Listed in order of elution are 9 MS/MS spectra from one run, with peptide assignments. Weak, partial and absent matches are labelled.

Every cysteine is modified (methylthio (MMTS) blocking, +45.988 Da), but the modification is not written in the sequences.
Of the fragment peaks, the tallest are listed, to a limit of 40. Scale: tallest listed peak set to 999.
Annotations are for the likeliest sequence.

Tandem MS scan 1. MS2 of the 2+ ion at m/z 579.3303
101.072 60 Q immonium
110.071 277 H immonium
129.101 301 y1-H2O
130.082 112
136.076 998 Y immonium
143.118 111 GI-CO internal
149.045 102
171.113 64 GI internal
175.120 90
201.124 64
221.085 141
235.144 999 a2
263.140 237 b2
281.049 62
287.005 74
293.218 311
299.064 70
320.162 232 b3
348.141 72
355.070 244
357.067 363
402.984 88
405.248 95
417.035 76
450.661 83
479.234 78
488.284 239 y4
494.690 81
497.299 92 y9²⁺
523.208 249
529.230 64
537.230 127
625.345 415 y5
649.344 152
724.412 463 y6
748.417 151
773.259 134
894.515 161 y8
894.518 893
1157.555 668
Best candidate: YVGIVHNQVK isolated at M+1 - 0.99

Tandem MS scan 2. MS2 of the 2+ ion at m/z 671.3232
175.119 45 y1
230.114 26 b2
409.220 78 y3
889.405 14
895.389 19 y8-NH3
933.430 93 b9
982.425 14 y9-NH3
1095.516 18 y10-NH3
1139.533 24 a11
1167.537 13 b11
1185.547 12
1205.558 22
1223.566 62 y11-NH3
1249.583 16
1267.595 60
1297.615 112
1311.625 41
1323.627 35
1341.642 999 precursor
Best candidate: TQLSPAPTDSFR, carrying a sodium ion in place of a proton (+21.982 Da) at an undetermined site - 0.35 or something else - 0.65

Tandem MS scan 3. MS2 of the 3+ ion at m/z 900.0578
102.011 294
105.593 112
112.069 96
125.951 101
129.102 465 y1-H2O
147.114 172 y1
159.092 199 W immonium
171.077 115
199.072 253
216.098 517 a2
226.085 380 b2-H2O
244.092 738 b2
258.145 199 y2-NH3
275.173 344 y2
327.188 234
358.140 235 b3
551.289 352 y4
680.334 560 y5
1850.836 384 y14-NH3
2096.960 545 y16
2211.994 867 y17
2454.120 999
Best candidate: NENQDTQQEKDDEEWKEFEQK isolated at M+1 - 0.90

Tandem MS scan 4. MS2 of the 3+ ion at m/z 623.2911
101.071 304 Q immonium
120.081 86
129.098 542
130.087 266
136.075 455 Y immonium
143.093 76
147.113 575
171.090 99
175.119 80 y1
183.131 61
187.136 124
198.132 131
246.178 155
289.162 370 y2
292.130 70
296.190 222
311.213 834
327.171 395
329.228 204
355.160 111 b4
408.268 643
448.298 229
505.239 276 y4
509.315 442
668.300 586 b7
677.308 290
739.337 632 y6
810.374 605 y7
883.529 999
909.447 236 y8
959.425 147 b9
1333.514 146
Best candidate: SD[-18.0106]GLQQGYQVAAYTDNR - 0.55 or S[-18.0106]DGLQQGYQVAAYTDNR - 0.30 or something else - 0.15
Same sequence; the site is what is uncertain.

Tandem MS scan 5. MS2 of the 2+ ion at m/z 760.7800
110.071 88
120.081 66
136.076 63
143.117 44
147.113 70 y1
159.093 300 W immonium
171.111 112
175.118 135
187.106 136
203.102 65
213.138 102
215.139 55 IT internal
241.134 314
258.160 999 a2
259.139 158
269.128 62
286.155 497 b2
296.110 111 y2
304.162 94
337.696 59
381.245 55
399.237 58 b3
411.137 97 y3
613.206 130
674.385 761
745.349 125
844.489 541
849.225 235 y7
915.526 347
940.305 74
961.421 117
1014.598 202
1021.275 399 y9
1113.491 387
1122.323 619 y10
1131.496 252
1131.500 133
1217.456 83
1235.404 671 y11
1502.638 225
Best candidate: WVITGDSCSDDCK - 0.99

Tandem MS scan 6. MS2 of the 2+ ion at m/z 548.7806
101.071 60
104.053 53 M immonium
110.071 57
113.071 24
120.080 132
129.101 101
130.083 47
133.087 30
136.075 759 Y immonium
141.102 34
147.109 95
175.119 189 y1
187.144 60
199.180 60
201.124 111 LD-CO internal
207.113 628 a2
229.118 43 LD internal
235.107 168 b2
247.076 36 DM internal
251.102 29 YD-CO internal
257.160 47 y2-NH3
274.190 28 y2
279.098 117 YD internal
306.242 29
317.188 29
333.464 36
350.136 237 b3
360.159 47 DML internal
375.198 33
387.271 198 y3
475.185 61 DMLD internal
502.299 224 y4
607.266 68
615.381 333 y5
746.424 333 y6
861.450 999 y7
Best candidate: AYDMLDIVR isolated at M+1 - 0.99

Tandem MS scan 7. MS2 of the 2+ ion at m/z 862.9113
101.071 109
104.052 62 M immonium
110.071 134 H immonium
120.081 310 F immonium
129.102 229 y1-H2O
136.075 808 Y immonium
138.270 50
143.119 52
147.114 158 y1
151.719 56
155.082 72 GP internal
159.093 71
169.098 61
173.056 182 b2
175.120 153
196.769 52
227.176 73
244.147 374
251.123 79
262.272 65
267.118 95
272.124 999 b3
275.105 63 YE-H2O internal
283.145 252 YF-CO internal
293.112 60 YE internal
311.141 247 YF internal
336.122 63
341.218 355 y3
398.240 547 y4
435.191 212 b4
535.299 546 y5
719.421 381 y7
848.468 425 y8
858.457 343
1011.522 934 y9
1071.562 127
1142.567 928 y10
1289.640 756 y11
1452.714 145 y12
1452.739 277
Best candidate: DGVYFMYEAIHGPPK isolated at M+1 - 0.99

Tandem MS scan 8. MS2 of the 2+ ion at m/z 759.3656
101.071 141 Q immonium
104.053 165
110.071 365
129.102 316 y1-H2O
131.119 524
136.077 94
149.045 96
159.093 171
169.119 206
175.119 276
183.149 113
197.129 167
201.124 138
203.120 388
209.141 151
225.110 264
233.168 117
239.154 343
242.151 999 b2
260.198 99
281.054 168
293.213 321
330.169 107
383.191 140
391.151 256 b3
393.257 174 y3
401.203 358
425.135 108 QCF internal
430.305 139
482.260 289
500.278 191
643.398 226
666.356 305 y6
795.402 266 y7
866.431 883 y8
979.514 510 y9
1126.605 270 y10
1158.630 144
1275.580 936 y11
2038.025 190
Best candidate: IQCFIAESGEFVK isolated at M+1 - 0.99

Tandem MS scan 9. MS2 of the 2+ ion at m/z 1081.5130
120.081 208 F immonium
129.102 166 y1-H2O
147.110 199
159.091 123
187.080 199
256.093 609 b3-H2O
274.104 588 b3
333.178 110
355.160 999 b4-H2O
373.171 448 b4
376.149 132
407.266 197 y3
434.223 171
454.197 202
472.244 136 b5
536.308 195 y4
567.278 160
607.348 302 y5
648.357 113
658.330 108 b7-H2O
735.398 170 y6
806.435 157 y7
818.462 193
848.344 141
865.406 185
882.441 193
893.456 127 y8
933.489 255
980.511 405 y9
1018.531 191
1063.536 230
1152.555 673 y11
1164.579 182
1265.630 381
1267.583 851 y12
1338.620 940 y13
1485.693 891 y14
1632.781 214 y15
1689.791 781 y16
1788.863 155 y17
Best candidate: DASVVGFFADGDSSAQAEFLK isolated at M+1 - 0.99

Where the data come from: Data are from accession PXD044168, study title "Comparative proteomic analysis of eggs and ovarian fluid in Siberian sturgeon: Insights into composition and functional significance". Sample from Acipenser baerii. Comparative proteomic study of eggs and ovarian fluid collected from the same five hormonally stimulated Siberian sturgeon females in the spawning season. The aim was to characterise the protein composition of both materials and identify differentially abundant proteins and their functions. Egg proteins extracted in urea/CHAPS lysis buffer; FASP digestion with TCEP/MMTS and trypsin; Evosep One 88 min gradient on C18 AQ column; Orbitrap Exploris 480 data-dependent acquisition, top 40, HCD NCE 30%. Proteolytic enzyme: trypsin. The experiment used Orbitrap Exploris 480 as its mass spectrometer.